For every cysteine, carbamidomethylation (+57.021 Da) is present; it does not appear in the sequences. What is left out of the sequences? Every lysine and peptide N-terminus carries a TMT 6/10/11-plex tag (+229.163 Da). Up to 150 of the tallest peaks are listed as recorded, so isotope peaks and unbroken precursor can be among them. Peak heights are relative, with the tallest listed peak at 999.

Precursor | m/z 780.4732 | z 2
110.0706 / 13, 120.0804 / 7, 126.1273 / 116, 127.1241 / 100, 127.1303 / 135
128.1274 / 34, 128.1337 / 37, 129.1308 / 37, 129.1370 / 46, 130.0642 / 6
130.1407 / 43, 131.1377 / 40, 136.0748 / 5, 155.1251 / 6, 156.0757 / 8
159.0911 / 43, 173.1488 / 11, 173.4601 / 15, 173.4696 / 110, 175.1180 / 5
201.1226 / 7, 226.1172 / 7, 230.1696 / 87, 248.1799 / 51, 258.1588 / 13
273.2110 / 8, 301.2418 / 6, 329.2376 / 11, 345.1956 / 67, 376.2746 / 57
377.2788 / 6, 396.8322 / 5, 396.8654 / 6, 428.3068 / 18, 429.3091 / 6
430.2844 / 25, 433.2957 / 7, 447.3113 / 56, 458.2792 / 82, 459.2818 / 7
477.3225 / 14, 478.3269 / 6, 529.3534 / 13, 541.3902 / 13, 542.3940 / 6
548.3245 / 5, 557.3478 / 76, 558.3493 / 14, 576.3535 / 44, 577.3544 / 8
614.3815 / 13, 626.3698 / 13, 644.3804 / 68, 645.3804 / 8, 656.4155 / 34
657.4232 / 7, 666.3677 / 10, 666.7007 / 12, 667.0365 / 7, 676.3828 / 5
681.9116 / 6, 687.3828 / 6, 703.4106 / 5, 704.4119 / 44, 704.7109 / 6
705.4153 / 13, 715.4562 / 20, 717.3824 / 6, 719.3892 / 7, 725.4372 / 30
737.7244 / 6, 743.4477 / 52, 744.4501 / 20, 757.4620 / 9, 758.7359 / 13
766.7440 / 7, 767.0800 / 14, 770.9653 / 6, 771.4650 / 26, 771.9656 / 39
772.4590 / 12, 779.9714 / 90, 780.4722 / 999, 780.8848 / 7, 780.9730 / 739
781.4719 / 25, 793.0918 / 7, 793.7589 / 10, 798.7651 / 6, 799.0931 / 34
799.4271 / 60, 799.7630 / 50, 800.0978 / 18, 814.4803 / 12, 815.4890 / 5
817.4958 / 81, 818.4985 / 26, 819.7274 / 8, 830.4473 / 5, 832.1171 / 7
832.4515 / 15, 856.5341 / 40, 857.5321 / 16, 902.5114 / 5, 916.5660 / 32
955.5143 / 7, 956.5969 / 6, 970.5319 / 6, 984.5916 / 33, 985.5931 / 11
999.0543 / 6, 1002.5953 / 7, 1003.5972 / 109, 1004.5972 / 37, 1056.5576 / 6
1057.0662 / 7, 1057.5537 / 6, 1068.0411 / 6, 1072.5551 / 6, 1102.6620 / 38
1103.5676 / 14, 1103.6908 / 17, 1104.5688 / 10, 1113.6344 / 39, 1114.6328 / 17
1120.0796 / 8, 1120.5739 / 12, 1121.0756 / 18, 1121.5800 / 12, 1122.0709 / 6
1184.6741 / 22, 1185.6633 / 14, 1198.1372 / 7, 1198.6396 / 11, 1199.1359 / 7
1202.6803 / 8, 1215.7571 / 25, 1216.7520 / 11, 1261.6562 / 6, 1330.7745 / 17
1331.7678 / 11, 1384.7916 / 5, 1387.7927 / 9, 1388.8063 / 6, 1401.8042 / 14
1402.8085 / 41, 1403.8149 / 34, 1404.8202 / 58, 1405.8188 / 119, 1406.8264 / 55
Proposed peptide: DLVSVLQEAK
Match confidence: 99%
Modifications: only the fixed ones; Intensity explained: 71%; Bond coverage: 9 of 9; Order taken from the database: none
Fragment matches:
* 780.4722 = parent(2+)
* 780.9730 = parent(2+) M+1
* 127.1303 = reporter
* 126.1273 = reporter
* 1003.5972 = y7
* 127.1241 = reporter
* 230.1696 = whole tag
* 458.2792 = b2
* 817.4958 = y5
* 557.3478 = b3
* 644.3804 = b4
* 345.1956 = b1
* 376.2746 = y1
* 447.3113 = y2
* 743.4477 = b5
* 129.1370 = reporter
* 576.3535 = y3
* 704.4119 = y4
* 130.1407 = reporter
* 856.5341 = b6
* 131.1377 = reporter
* 771.9656 = parent-NH3(2+)
* 1113.6344 = b8
* 1102.6620 = y8
* 129.1308 = reporter
* 1004.5972 = y7 M+1
* 128.1337 = reporter
* 128.1274 = reporter
* 984.5916 = b7
* 916.5660 = y6
* 725.4372 = b5-H2O
* 771.4650 = parent-H2O(2+)
* 818.4985 = y5 M+1
* 781.4719 = parent(2+) M+2
* 1215.7571 = y9
* 430.2844 = a2
* 1184.6741 = b9
* 744.4501 = b5 M+1
* 715.4562 = a5
* 1114.6328 = b8 M+1
* 857.5321 = b6 M+1
* 558.3493 = b3 M+1
* 626.3698 = b4-H2O
* 529.3534 = a3
* 705.4153 = y4 M+1
* 1216.7520 = y9 M+1
* 985.5931 = b7 M+1
* 577.3544 = y3 M+1
* 645.3804 = b4 M+1
* 459.2818 = b2 M+1
* 687.3828 = y4-NH3
* 377.2788 = y1 M+1
* 956.5969 = a7

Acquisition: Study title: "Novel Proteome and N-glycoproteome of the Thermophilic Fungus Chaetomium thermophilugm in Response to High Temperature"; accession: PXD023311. The material is from Thermochaetoides thermophila. Recorded for this sample: strain: CGMCC 3.17990; material: mycelium; medium: CCM medium; time: 3 days growth; temperature: 30, 50 and 55 °C mixed in one TMT set; fraction: 7. The sample was digested using trypsin. Instrument: Q Exactive Plus (fragmentation by HCD).